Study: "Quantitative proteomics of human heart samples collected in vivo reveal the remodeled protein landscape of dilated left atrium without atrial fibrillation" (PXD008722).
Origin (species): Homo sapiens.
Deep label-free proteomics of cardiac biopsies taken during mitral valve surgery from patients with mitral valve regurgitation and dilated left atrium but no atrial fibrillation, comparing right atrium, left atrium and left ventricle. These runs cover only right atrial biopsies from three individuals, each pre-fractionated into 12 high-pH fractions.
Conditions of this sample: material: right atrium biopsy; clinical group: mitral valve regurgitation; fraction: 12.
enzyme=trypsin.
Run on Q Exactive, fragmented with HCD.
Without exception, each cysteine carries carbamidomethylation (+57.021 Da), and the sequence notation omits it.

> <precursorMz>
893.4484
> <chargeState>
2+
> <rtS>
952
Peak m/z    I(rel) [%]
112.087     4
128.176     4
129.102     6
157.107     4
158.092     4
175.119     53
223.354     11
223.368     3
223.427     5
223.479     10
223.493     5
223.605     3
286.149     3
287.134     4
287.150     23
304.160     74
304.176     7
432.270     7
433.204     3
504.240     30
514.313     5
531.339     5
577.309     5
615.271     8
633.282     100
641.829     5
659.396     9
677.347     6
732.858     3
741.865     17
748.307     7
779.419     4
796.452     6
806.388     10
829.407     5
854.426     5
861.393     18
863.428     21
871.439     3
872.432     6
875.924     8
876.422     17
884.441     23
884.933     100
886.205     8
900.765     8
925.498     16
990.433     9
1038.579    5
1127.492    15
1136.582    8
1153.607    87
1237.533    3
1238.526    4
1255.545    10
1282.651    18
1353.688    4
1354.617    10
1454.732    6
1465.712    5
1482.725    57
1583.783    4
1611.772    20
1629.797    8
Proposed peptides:
#1 FRKVQHELDEAEER - 0.99
Elemental formula: C76H120N24O26; Explained intensity: 86%; Bonds covered: 12 of 13; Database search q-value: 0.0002; Observed mass: 1784.882 Da
Explained peaks: y1 = 175.119 | y2 = 304.160 | y3 = 433.204 | y4 = 504.240 | y5 = 633.282 | y6 = 748.307 | y7 = 861.393 | y8 = 990.433 | y9 = 1127.492 | y10 = 1255.545 | y11 = 1354.617 | b2 = 304.176 | b3 = 432.270 | b4 = 531.339 | b5 = 659.396 | b6 = 796.452 | b7 = 925.498 | b8 = 1038.579 | b9 = 1153.607 | b9^2 = 577.309 | b10 = 1282.651 | b10^2 = 641.829 | b11 = 1353.688 | b11^2 = 677.347 | b12 = 1482.725 | b12^2 = 741.865 | b13 = 1611.772 | b13^2 = 806.388 | y1-18 = 157.107 | y1-17 = 158.092 | y2-18 = 286.149 | y2-17 = 287.134 | y5-18 = 615.271 | y10-18 = 1237.533 | y10-17 = 1238.526 | b2-17 = 287.150 | b4-17 = 514.313 | b9-17 = 1136.582 | b12-17 = 1465.712 | b12-18^2 = 732.858 | a12 = 1454.732 | a13 = 1583.783 | p-18^2 = 884.441 | p-17^2 = 884.933 | R-17 immonium = 112.087